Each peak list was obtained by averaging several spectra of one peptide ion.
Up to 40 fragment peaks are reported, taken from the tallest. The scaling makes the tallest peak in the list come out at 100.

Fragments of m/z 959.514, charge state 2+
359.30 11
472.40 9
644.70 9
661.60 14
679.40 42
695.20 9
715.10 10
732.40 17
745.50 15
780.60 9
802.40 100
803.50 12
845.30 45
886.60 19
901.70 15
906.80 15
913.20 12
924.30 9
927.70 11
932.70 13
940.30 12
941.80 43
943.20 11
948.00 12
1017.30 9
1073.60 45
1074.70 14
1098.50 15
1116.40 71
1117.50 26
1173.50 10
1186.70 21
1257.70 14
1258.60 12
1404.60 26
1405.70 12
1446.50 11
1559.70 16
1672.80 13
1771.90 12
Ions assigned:
mz,ion
359.30,y3
472.40,y4
644.70,y6
732.40,b7
745.50,y7
802.40,y8
803.50,y8 13C
845.30,b8
901.70,y9
1017.30,b10
1073.60,y11
1074.70,y11 13C
1098.50,b11-H2O
1116.40,b11
1117.50,b11 13C
1173.50,b12
1186.70,y12
1257.70,y13
1258.60,y13 13C
1404.60,y14
1405.70,y14 13C
1446.50,b15
1559.70,b16
1672.80,b17
1771.90,b18
Candidate: DPSTIM[Oxidation]ALDGVGTTALLVK [near certain, 99%]
PTMs: oxidation on M6 | Formula: C83H144N20O29S | Monoisotopic mass: 1917.0129 Da | Share of listed intensity explained: 70% | Bonds covered: 12 of 18 | From protein: Mannan polymerase complex subunit mnn9 (mnn9, O36022) | Protein's organism: Schizosaccharomyces pombe | Order taken from the database: D1-I5, D9-G10, T14-A15

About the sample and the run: The sample under study is from Schizosaccharomyces pombe. Fragmentation was carried out by CID. The fragment scans are low resolution (about ±0.5 m/z).